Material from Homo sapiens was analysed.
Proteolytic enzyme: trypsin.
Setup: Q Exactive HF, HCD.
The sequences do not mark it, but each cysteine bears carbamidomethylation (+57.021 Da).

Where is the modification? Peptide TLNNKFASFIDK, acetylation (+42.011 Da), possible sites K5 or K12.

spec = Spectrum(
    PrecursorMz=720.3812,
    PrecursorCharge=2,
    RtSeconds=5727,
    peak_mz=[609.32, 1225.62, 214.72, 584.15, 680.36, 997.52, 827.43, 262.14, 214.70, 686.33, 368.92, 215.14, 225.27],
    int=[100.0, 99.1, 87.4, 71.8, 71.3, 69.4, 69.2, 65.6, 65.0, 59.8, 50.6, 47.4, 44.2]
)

TLNNK(+42.01)FASFIDK, with K5 as the site. The assignment to K5 agrees with y5 at 609.32, y6 at 680.36 and y7 at 827.43, while the assignment to K12 does not.

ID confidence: high
Peak annotations:
mz,ion
215.14,b2
262.14,y2
609.32,y5
680.36,y6
827.43,y7
997.52,y8
1225.62,y10